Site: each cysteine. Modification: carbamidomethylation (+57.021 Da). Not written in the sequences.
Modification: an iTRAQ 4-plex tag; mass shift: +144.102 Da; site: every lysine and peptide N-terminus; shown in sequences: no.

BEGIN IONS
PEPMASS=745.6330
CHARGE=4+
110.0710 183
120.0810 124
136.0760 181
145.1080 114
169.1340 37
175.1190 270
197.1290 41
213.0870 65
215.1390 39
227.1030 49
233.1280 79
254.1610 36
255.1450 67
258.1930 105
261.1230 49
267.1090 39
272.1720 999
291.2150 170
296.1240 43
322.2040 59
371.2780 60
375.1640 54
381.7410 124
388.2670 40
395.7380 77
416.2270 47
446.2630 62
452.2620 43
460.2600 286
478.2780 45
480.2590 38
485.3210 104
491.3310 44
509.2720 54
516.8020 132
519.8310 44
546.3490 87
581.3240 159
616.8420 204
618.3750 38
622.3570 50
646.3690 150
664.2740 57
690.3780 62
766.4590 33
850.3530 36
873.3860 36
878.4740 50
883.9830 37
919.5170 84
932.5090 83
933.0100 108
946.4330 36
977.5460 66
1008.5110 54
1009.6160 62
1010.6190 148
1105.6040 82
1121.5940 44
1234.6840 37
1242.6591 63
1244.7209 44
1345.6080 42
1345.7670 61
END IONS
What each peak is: 175.1190: y1 +R | 272.1720: y2 +P | 546.3490: b2 +KE | 322.2040: b3 2+ +P | 395.7380: b4 2+ +F | 919.5170: b5 +E | 460.2600: b5 2+ | 516.8020: b6 2+ +L | 581.3240: b7 2+ +E | 616.8420: b8 2+ +A | 690.3780: b9 2+ +F | 254.1610: y2-H2O | 255.1450: y2-NH3 | 169.1340: internal-VP-CO | 197.1290: internal-VP | 213.0870: internal-PD | 227.1030: internal-EP | 233.1280: internal-PY-CO | 261.1230: internal-PY | 267.1090: internal-HE | 110.0710: Imm-H | 120.0810: Imm-F | 136.0760: Imm-Y | 145.1080: tag ion
Interpretation: KEPFELEAFYTNLHEVPYPDPR
ID confidence: good, 90%
Competing matches: -
Calculated mass: 2978.5058 Da
Precursor mass error: -1.0 ppm
Share of listed intensity explained: 58%
Bonds covered: 10 of 21
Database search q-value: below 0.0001
Source protein: Heat shock 70 kDa protein 4L (Hspa4l, P48722)
Protein positions: 437-458
Species: Mus musculus
Order not fixed by the main ion series: K1-E2, Y10-D20

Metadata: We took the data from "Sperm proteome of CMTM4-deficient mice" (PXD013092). Sample origin: Mus musculus. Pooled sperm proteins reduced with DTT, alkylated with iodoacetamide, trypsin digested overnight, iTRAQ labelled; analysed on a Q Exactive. Sample conditions: material: sperm; itraq mix: Cmtm4 knockout and wild type. Proteins were digested with trypsin. Acquisition instrument: Q Exactive.